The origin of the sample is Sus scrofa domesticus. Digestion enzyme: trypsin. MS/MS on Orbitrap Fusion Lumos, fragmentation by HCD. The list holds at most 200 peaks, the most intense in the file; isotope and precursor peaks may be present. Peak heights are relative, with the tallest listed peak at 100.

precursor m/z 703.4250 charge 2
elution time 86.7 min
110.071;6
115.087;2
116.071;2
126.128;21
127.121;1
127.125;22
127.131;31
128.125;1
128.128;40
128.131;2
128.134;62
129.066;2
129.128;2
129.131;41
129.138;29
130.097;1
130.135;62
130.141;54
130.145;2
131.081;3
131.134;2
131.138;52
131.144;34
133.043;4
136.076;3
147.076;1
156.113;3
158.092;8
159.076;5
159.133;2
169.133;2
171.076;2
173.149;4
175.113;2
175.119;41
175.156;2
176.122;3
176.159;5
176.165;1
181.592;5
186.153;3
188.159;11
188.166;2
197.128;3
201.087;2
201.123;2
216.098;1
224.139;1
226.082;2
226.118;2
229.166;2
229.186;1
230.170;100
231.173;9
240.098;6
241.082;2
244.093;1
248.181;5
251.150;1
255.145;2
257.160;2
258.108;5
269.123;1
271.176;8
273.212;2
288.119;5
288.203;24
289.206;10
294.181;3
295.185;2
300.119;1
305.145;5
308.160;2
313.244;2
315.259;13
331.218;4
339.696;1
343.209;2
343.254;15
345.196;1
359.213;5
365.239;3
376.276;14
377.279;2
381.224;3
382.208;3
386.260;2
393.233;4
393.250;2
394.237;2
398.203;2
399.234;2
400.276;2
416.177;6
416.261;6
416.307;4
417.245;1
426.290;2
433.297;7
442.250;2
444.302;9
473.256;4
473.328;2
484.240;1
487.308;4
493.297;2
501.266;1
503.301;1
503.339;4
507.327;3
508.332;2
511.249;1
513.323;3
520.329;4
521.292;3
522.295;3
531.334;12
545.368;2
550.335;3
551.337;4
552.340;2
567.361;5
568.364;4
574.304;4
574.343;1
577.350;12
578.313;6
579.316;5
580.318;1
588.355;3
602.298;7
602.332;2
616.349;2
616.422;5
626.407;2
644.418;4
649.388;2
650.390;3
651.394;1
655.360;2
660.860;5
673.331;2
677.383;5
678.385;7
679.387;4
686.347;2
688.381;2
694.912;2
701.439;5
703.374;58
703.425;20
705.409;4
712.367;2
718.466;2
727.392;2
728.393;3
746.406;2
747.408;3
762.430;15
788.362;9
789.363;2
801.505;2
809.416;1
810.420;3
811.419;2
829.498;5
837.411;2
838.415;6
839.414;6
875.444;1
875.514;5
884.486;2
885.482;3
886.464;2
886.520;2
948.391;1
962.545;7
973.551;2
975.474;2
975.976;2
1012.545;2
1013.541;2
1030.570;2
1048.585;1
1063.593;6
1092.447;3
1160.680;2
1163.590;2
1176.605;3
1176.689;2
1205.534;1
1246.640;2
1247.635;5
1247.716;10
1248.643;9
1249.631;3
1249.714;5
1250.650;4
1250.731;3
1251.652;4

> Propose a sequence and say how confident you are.
#1 [+229.1629]-LTSLGQGSGK[+229.1629] | confident

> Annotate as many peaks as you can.
376.276 is y1; 433.297 is y2; 520.329 is y3; 577.350 is y4; 705.409 is y5; 762.430 is y6; 875.514 is y7; 962.545 is y8; 1063.593 is y9; 343.254 is b1; 444.302 is b2; 531.334 is b3; 644.418 is b4; 701.439 is b5; 829.498 is b6; 886.520 is b7; 973.551 is b8; 1030.570 is b9; 503.301 is y3-NH3; 688.381 is y5-NH3; 426.290 is b2-H2O; 513.323 is b3-H2O; 626.407 is b4-H2O; 1013.541 is b9-NH3; 315.259 is a1; 416.307 is a2; 503.339 is a3; 616.422 is a4; 801.505 is a6; 694.912 is p-NH3++; 703.425 is p++; 230.170 is whole tag; 126.128 is reporter; 127.121 is reporter; 127.125 is reporter; 127.131 is reporter; 128.125 is reporter; 128.128 is reporter; 128.131 is reporter; 128.134 is reporter; 129.128 is reporter; 129.131 is reporter; 129.138 is reporter; 130.135 is reporter; 130.141 is reporter; 130.145 is reporter; 131.134 is reporter; 131.138 is reporter; 131.144 is reporter; 231.173 is whole tag 13C; 377.279 is y1 13C
Another precursor seems to contribute: [+229.1629]-YQGVC[+57.0215]PPVVR/2 at m/z 702.39, with 175.119 is y1; 521.292 is b2; 567.361 is y5; 578.313 is b3; 677.383 is b4; 727.392 is y6; 837.411 is b5